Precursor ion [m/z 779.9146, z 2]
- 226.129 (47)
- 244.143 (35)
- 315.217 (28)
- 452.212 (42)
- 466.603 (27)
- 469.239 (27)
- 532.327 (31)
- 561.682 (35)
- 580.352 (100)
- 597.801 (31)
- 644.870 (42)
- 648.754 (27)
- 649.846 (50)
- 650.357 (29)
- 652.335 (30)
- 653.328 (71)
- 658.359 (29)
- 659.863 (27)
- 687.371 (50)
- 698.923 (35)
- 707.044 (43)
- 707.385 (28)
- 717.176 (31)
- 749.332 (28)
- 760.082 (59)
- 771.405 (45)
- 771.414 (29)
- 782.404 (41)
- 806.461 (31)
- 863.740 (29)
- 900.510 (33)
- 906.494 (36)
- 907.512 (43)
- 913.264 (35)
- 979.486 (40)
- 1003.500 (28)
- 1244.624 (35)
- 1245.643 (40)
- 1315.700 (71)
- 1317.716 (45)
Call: VSKPPAPTQPSPQPQ
Conf.: probable, 90%
Molecular formula: C69H111N19O22 | Precursor mass error: -0.3 ppm | Bond coverage: 5 of 14 | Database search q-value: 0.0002 | Protein: Pyruvate dehydrogenase protein X component, mitochondrial (Pdhx, Q8BKZ9) | Residues: 153-167 | Neutral mass: 1557.815 Da | Residues the ladder does not order: V1-K3, P4-A6, P7-Q9, P10-S11, P12-Q13, P14-Q15
Assigned peaks: 452.21 [y4-NH3], 469.24 [y4], 580.35 [b6], 649.85 [b13-NH3++], 653.33 [y6], 658.36 [b13++], 771.41 [parent-NH3++], 906.49 [b9], 979.49 [y9], 1244.62 [y12], 1315.70 [b13]

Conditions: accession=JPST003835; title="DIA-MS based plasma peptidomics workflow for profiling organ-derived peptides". The sample material stems from Mus musculus. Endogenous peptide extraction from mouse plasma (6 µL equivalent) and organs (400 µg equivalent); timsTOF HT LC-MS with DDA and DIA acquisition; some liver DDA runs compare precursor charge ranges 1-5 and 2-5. Conditions of this sample: material: liver; extract: endogenous peptide extract. The peptides went into the measurement without being digested by a protease. Instrument of acquisition: timsTOF HT.